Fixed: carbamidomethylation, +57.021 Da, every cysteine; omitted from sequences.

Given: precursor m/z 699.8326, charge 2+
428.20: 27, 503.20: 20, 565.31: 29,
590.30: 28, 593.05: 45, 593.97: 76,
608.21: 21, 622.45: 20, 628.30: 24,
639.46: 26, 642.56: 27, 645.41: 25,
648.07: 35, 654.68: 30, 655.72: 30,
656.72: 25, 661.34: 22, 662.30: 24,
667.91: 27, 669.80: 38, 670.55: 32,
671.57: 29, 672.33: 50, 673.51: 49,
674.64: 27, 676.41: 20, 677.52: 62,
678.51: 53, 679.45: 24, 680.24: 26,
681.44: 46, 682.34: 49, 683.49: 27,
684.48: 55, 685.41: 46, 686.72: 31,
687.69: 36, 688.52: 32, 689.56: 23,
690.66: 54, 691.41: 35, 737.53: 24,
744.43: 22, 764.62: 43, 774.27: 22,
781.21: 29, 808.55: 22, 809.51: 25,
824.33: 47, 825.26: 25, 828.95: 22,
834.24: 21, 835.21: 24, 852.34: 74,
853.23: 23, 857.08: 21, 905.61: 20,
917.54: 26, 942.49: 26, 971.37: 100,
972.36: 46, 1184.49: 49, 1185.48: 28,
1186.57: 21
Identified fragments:
| m/z | ion |
|---|---|
| 608.21 | y5 |
| 824.33 | y7 |
| 971.37 | y8 |
| 1184.49 | y10 |
| 593.05 | y10^2 |
| 428.20 | b4 |
| 662.30 | b6 |
| 590.30 | y5-H2O |
| 774.27 | b7-NH3 |
| 690.66 | precursor-H2O^2 |
| 825.26 | y7 iso1 |
| 972.36 | y8 iso1 |
| 1185.48 | y10 iso1 |
Sequence: TINVFSEEATCK
Confidence: 90%
PTMs: only the fixed ones; Monoisotopic mass: 1397.6497 Da; Precursor error: +0.7 ppm; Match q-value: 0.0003; Source protein: Tissue factor pathway inhibitor 2 (Tfpi2, O35536); Protein positions: 132-143; Measured neutral mass: 1397.651 Da; Stretches of unproven order: T1-I2, N3-V4, E8-K12

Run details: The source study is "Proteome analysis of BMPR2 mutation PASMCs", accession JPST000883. The sample was obtained from Mus musculus. Experimental condition: material: pulmonary artery smooth muscle cells; genotype: BMPR2 mutant, PERK conditional knockout; treatment: hypoxia. For digestion, trypsin was used. Spectra from Orbitrap Fusion ETD. Fragment tolerance: 0.5 m/z.